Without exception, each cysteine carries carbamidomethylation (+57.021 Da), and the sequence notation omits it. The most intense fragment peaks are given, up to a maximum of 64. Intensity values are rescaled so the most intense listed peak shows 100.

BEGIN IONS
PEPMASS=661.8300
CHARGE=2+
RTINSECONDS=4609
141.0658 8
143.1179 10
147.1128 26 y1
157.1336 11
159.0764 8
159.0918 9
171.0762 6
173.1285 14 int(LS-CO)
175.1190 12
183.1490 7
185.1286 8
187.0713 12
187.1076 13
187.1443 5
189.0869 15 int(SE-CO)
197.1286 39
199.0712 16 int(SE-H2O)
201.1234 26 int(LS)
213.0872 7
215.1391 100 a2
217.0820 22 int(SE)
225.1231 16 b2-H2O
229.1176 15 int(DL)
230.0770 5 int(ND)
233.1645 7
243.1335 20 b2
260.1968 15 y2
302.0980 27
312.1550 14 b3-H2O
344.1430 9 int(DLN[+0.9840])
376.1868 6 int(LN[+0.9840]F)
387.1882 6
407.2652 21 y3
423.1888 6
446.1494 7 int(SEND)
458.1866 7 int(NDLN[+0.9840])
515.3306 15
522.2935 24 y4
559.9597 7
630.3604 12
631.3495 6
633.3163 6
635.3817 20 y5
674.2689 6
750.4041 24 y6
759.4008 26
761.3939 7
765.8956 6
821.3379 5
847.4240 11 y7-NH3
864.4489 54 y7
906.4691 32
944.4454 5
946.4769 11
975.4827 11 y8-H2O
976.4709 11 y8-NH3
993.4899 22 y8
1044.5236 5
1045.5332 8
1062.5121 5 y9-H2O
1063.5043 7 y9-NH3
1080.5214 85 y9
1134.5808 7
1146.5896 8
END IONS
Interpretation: ELSENDLN[+0.9840]FIK
How sure: very strong
PTMs: deamidation on N8
Elemental formula: C58H91N13O22
Calculated monoisotopic mass: 1321.6402 Da
Share of listed intensity explained: 63%
Cleavages seen: 9 of 10
Organism: Homo sapiens
Neutral mass: 1321.645 Da
Residues whose order the peaks leave open: E1-L2

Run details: The sample comes from Homo sapiens. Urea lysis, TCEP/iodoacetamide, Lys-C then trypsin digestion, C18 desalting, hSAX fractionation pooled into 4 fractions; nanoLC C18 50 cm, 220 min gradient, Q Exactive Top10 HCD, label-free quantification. Sample conditions: strain: NB4; material: cells; medium: RPMI-1640; method: label-free nanoLC-MS/MS, Q Exactive, Top10 HCD. Which fragmentation method? HCD.